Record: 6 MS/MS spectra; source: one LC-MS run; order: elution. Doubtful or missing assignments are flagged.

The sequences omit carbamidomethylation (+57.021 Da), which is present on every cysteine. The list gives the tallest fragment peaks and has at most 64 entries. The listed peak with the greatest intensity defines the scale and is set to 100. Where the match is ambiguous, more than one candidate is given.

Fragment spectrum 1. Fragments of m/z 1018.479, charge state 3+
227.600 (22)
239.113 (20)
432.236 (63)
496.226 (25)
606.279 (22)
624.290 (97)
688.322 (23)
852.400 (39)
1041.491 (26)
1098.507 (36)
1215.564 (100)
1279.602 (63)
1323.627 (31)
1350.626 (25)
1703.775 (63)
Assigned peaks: internal TH at 239.11 | b4+ at 496.23 | b6-H2O+ at 606.28 | b6+ at 624.29 | y6+ at 688.32 | y16++ at 852.40 | y10+ at 1041.49 | y11+ at 1098.51 | y23++ at 1215.56 | y25++ at 1279.60 | b13+ at 1350.63 | y16+ at 1703.78
Interpretation: WATHGAPAVHNAHPHFSHGPNAAPAETDR
Estimated confidence: uncertain, 60%
Lower-ranked matches: none found

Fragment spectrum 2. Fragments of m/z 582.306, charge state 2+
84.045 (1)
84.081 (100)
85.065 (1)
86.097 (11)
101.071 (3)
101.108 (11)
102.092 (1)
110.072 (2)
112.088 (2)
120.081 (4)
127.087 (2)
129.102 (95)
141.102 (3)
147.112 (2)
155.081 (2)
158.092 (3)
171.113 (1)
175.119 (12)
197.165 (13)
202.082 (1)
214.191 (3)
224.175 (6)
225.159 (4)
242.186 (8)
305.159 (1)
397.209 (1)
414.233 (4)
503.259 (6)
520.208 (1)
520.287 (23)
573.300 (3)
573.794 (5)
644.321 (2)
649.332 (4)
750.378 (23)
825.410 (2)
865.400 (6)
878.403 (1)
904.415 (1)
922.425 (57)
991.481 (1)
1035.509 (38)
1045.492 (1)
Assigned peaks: imm. E-H2O at 84.05 | imm. K-NH3 at 84.08 | imm. L/I at 86.10 | a1+ at 101.11 | imm. R-NH3 at 112.09 | imm. F at 120.08 | y1-NH3+ at 158.09 | internal LG at 171.11 | y1+ at 175.12 | a2+ at 214.19 | b2-H2O+ at 224.18 | b2-NH3+ at 225.16 | b2+ at 242.19 | y2-NH3+ at 305.16 | b4-NH3+ at 397.21 | b4+ at 414.23 | y4-NH3+ at 503.26 | y4+ at 520.29 | precursor-H2O++ at 573.30 | precursor-NH3++ at 573.79 | b6+ at 644.32 | y5+ at 649.33 | y6+ at 750.38 | y7+ at 865.40 | y8-H2O+ at 904.42 | y8+ at 922.43 | y9+ at 1035.51
Interpretation: KLGDTEPTFR
Estimated confidence: uncertain, 50%
Lower-ranked matches: KIGDTEPTFR, uncertain, 50%
The sequence fits with Ile and with Leu.

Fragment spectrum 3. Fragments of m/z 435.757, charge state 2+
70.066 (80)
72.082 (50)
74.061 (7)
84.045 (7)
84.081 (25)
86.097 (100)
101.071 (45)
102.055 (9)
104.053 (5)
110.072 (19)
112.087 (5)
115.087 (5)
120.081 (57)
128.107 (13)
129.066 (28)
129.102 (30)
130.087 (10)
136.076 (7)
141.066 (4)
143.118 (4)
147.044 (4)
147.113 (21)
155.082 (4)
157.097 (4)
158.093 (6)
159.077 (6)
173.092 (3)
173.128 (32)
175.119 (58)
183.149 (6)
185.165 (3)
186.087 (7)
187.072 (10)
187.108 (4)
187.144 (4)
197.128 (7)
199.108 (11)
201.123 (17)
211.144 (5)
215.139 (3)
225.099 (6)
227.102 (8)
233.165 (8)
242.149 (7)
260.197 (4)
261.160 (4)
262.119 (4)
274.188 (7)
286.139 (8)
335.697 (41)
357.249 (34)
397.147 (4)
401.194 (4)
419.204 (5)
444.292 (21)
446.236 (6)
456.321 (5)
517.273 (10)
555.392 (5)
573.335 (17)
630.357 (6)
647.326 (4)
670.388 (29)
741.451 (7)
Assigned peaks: imm. P at 70.07 | imm. V at 72.08 | imm. T at 74.06 | imm. E-H2O at 84.05 | imm. L/I at 86.10 | imm. E at 102.06 | imm. R-NH3 at 112.09 | y1-NH3+ at 158.09 | internal EG-CO at 159.08 | a2+ at 173.13 | y1+ at 175.12 | internal EG at 187.07 | internal TP at 199.11 | b2+ at 201.12 | internal PE at 227.10 | y2+ at 274.19 | y6++ at 335.70 | y4+ at 444.29 | y5+ at 573.34 | y6+ at 670.39
Interpretation: VTPEGLVR
Estimated confidence: secure, 98%
Lower-ranked matches: none found
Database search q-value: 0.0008
Protein: Sigma-54 dependent transcriptional regulator, Fis family (MXAN_1565, Q1DC06)
Probably mixed in: GALLAAAER, 2+, precursor 436.25. Ions: b2+ at 129.07 | b3+ at 242.15 | y4+ at 446.24 | y5+ at 517.27 | y6+ at 630.36

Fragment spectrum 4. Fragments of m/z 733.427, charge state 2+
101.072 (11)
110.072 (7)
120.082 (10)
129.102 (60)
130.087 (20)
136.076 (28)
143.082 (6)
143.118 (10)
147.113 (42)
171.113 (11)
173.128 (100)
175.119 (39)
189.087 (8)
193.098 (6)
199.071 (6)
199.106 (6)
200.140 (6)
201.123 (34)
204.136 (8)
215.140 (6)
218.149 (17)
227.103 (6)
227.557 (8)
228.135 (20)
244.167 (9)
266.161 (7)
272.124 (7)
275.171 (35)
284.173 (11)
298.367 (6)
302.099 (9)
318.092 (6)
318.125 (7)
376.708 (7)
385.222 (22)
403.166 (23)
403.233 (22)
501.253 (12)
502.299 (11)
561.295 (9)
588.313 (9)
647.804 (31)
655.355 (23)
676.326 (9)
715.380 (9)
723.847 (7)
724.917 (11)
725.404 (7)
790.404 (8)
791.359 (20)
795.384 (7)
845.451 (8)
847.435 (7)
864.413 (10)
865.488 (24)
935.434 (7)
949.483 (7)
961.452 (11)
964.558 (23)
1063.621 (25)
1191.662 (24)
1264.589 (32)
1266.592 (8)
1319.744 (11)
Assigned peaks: imm. Q at 101.07 | y1-H2O+ at 129.10 | y1-NH3+ at 130.09 | y1+ at 147.11 | y2-H2O+ at 200.14 | y2-NH3+ at 201.12 | y2+ at 218.15 | y3+ at 275.17 | b7++ at 376.71 | y4-H2O+ at 385.22 | y4+ at 403.23 | y5+ at 502.30 | b6+ at 655.36 | precursor-NH3++ at 724.92 | b8+ at 865.49 | b9+ at 964.56 | b10+ at 1063.62 | b11+ at 1191.66 | b13+ at 1319.74
Interpretation: RIAENAPLVVQGAK
Estimated confidence: secure, 99%
Lower-ranked matches: none found
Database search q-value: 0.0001
Protein: Enoyl-CoA hydratase/isomerase family protein (MXAN_5841, Q1D045)

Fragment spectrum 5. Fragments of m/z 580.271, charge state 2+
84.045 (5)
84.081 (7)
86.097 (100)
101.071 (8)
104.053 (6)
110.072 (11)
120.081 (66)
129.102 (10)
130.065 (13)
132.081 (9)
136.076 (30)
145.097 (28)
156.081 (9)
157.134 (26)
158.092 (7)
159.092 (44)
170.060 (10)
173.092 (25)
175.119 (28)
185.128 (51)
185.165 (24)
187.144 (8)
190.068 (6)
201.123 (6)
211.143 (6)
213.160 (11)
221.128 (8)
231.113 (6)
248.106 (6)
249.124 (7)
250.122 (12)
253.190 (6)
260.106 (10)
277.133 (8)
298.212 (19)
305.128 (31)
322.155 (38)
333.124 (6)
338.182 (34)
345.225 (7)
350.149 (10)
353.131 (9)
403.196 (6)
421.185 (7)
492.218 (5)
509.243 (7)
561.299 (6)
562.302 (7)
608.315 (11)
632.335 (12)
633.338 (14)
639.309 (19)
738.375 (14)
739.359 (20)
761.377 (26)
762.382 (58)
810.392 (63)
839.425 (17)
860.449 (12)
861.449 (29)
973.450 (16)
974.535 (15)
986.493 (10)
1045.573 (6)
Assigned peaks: imm. M at 104.05 | imm. Y at 136.08 | y1-NH3+ at 158.09 | imm. W at 159.09 | y1+ at 175.12 | a2+ at 322.16 | y2+ at 338.18 | b2+ at 350.15 | b3+ at 421.19 | y4-NH3+ at 492.22 | y4+ at 509.24 | y5+ at 608.32 | y6+ at 739.36 | y7+ at 810.39 | y8+ at 973.45
Interpretation: WYAMVNGYR
Estimated confidence: secure, 99%
Lower-ranked matches: none found
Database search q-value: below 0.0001
Protein: Matrix-associated zinc metalloprotease FibA (fibA, Q1CZD2)
Probably mixed in: LALVEASEGIR, 2+, precursor 579.33. Ions: b2+ at 185.13 | b3+ at 298.21 | y3+ at 345.23 | y5+ at 561.30 | y6+ at 632.34 | y7+ at 761.38 | y8+ at 860.45

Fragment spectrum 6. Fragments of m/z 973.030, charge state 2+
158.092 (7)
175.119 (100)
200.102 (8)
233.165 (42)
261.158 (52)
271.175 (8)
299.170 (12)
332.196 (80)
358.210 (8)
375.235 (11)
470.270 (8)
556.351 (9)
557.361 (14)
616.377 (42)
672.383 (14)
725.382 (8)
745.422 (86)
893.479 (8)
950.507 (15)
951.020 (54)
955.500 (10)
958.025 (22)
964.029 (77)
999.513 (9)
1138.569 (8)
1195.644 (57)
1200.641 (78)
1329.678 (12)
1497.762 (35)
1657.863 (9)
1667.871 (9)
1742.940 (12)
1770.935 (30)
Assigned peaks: y1-NH3+ at 158.09 | y1+ at 175.12 | a2+ at 233.17 | b2+ at 261.16 | y2-NH3+ at 271.18 | b3+ at 332.20 | y3-NH3+ at 358.21 | y3+ at 375.24 | y5+ at 616.38 | y6+ at 745.42 | precursor-H2O++ at 964.03 | y8-NH3+ at 999.51 | y10-NH3+ at 1195.64 | b11+ at 1200.64 | b12+ at 1329.68 | y13-NH3+ at 1497.76 | b15+ at 1657.86 | y15-NH3+ at 1667.87 | a16+ at 1742.94 | b16+ at 1770.94
Interpretation: FIAVSNTPVRDEQLSLR
Estimated confidence: probable, 90%
Lower-ranked matches: none found
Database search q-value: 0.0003
Protein: Glycine--tRNA ligase beta subunit (glyS, Q1D7R9)

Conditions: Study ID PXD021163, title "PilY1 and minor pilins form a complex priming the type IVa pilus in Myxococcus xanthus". Species sampled: Myxococcus xanthus DK 1622. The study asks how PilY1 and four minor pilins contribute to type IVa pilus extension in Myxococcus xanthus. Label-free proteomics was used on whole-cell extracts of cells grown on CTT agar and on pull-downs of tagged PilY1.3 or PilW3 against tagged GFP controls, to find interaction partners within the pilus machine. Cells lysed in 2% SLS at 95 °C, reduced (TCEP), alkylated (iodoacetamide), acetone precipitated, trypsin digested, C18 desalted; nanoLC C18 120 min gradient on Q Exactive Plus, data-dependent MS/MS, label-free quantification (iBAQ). Experimental condition: strain: DK1622 derivative. The proteins were cleaved with trypsin.